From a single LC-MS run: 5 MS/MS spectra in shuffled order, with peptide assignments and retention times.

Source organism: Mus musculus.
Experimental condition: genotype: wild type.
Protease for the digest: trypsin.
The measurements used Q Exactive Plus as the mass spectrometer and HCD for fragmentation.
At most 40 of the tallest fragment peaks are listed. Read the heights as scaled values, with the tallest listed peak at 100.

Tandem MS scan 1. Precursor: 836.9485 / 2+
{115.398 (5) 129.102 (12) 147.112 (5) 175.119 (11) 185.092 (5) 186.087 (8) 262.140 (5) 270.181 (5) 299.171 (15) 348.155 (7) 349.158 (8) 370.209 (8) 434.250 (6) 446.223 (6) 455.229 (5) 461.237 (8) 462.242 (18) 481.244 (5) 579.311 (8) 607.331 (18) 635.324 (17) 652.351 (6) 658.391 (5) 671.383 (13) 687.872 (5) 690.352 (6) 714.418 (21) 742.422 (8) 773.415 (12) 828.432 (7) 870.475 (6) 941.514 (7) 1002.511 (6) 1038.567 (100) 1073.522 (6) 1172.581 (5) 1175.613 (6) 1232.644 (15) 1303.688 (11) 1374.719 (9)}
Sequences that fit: {"NALAAGHPAQAPAINTR": "high, 99%"}
What each peak is: y10 = 1038.567; a7 = 607.331; b7 = 635.324; b3 = 299.171; y12 = 1232.644; y6 = 671.383; y1 = 175.119; y13 = 1303.688; y14 = 1374.719; y7 = 742.422; y11-H2O++ = 579.311; b2 = 186.087; b4 = 370.209; precursor-NH3++ = 828.432; y9 = 941.514; b15-H2O++ = 690.352; y13++ = 652.351; y11 = 1175.613; b11 = 1002.511; y8 = 870.475; y14++ = 687.872; b6-NH3 = 481.244
tR = 54.0 min

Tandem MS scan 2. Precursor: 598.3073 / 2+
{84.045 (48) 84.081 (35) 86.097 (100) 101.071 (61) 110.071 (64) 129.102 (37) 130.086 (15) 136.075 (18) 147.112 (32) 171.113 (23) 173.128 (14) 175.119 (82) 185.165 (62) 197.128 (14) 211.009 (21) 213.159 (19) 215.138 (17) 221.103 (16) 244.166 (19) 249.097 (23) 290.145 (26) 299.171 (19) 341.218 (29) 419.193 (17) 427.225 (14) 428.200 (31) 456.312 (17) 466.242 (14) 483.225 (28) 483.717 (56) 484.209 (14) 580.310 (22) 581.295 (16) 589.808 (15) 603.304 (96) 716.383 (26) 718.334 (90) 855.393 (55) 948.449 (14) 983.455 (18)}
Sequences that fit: {"VIQHN(+0.98)ALEDR": "high, 99%"}
What each peak is: imm L/I = 86.097; y5 = 603.304; y6 = 718.334; y1 = 175.119; imm H = 110.071; a2 = 185.165; imm Q = 101.071; y8-NH3++ = 483.717; y7 = 855.393; imm E-H2O = 84.045; y7++ = 428.200; b3 = 341.218; y8-H2O++ = 483.225; y2 = 290.145; b2 = 213.159; y8 = 983.455
tR = 37.0 min

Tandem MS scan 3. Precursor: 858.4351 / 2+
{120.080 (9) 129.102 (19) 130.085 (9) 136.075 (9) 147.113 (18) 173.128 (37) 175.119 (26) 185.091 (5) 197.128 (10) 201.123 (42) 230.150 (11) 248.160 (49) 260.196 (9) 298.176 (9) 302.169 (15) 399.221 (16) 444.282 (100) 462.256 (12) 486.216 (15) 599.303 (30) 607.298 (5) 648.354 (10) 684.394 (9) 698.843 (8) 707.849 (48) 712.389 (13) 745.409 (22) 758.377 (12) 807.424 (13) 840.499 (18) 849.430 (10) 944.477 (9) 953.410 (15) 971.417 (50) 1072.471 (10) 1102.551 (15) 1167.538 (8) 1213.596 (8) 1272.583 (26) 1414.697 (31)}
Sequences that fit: {"SLTPSQGTHTFDPVTK": "high, 99%"}
What each peak is: y4 = 444.282; y2 = 248.160; y13++ = 707.849; b2 = 201.123; a2 = 173.128; y13 = 1414.697; b12 = 1272.583; y1-H2O = 129.102; y1 = 147.113; b4 = 399.221; b3 = 302.169; y10 = 1102.551; y7 = 807.424; y14++ = 758.377; y2-H2O = 230.150; precursor-H2O++ = 849.430; internal PV = 197.128; y8 = 944.477; y1-NH3 = 130.085; imm F = 120.080; internal PVT = 298.176; y13-H2O++ = 698.843; y11-NH3 = 1213.596; internal PS = 185.091; y11-NH3++ = 607.298
tR = 66.5 min

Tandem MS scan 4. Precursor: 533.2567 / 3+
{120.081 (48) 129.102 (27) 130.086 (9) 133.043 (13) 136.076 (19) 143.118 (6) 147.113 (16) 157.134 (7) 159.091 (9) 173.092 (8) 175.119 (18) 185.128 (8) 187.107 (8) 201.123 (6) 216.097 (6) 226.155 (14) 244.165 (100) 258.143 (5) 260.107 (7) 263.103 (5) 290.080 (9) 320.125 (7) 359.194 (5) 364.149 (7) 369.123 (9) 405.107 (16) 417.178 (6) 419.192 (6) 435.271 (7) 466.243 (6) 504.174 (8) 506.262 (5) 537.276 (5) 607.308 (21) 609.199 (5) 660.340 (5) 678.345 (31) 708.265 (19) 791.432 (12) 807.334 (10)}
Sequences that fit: {"VC(+57.02)EDFGVIATFDPK": "high, 99%"}
What each peak is: y2 = 244.165; imm F = 120.081; y6 = 678.345; y1-H2O = 129.102; y5 = 607.308; b6 = 708.265; y1 = 147.113; internal C(+57.02)ED = 405.107; y2-H2O = 226.155; imm C(cam) = 133.043; y7 = 791.432; b7 = 807.334; y1-NH3 = 130.086; internal C(+57.02)E = 290.080; b4 = 504.174; internal AT = 173.092; internal IA = 185.128; internal TFD = 364.149; b2 = 260.107; internal DFG = 320.125; internal IA-CO = 157.134; internal DFGV = 419.192; y4 = 506.262; internal DF = 263.103; y6-H2O = 660.340; y3 = 359.194
tR = 125.8 min

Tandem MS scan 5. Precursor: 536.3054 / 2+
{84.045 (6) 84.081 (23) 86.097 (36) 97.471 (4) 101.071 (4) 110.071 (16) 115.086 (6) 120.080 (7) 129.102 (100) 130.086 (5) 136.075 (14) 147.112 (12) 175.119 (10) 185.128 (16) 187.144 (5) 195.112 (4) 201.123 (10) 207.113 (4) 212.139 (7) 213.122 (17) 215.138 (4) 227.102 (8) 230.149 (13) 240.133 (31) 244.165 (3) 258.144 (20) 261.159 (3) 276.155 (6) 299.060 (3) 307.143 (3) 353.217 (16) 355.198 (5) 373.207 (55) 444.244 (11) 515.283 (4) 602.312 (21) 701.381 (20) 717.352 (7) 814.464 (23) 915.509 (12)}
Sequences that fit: {"(+57.02)-VTLVSAAPEK": "fairly high, 85%"}
What each peak is: a1 = 129.102; y3 = 373.207; imm L/I = 86.097; b2-H2O = 240.133; imm K-NH3 = 84.081; y8 = 814.464; y6 = 602.312; b2 = 258.144; y7 = 701.381; b3-H2O = 353.217; a2 = 230.149; y9 = 915.509; y1 = 147.112; y4 = 444.244; internal PE = 227.102; y2 = 276.155; imm E-H2O = 84.045; internal TL-CO = 187.144; y1-NH3 = 130.086; y3-H2O = 355.198; y5 = 515.283; internal TL = 215.138
tR = 55.1 min